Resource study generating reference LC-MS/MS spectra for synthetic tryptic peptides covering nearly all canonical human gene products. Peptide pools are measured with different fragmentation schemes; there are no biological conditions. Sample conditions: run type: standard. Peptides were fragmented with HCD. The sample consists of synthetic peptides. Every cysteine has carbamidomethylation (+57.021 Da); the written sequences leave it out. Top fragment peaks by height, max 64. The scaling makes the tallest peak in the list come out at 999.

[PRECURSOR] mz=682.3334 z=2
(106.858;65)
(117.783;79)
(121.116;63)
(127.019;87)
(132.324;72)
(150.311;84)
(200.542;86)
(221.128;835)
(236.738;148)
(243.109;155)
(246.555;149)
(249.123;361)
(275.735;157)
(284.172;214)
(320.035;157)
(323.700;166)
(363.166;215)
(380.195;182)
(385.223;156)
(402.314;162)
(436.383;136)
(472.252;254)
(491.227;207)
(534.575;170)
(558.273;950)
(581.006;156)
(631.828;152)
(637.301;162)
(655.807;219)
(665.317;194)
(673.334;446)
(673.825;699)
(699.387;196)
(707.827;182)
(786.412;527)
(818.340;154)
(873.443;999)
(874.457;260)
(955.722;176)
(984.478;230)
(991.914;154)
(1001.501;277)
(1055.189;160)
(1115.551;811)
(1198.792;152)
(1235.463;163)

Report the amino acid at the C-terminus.
Lysine, symbol K.

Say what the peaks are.
a(2) 221.13; internal NQ 243.11; b(2) 249.12; y(2) 284.17; b(3) 363.17; y(3) 385.22; y(4) 472.25; b(4) 491.23; y(10)²⁺ 558.27; precursor-H2O²⁺ 673.33; precursor-NH3²⁺ 673.83; y(6) 699.39; y(7) 786.41; y(8) 873.44; y(9)-NH3 984.48; y(9) 1001.50; y(10) 1115.55

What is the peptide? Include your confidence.
TFNQSSNLSTHK
Estimated probability: 99%

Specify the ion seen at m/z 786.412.
m/z 786.412 is due to y(7), that is, the last 7 residues (SNLSTHK), charge 1+.

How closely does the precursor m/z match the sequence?
The calculated m/z comes out at 682.3337, for an error of -0.4 ppm.

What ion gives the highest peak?
That's y(8) at m/z 873.443, in other words the last 8 residues (SSNLSTHK), charge 1+.

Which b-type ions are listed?
b2, b3 and b4.